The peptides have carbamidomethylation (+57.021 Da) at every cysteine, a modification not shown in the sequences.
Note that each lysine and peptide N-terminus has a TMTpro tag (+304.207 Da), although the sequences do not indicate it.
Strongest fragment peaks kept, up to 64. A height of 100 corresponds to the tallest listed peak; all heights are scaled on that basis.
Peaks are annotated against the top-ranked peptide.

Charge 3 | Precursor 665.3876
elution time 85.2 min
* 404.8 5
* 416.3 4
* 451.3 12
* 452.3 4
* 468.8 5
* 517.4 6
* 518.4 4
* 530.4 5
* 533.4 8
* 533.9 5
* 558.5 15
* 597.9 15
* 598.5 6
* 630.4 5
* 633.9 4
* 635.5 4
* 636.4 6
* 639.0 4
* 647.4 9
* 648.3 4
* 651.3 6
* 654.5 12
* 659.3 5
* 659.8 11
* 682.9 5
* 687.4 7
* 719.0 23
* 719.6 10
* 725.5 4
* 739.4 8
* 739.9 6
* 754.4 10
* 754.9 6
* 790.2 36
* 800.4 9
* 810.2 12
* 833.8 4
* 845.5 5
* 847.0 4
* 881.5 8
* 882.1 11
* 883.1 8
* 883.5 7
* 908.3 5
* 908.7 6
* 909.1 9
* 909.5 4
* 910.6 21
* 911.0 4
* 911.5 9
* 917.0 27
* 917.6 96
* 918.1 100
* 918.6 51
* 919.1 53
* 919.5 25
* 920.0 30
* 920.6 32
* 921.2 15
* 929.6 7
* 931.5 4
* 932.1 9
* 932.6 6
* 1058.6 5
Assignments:
- 416.3: y3
- 558.5: y5
- 687.4: y6
- 800.4: y7
- 929.6: y8
- 1058.6: y9
- 810.2: y11(2+)
- 597.9: b5(2+)
- 654.5: b6(2+)
- 719.0: b7(2+)
- 754.4: b8(2+)
- 790.2: b9(2+)
- 910.6: b11(2+)
- 908.7: a3
Proposed peptide: AKQEELEAALQR - 99%
Chemical formula: C74[13C]14H150N20[15N]4O27; Backbone bonds with an ion: 9 of 11; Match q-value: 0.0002; From protein: Keratin, type II cytoskeletal 7 (KRT7, P08729); Position in protein: 352-363; Organism: Homo sapiens; Measured neutral mass: 1993.141 Da; Residues whose order the peaks leave open: K2-Q3, L10-Q11

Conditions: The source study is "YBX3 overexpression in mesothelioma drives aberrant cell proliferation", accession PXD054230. The sample under study is from Homo sapiens. The proteins had been digested by trypsin. Peptides were fragmented with CID and the spectra were recorded on Orbitrap Fusion Lumos. Fragment masses are of low resolution, good to about 0.5 m/z.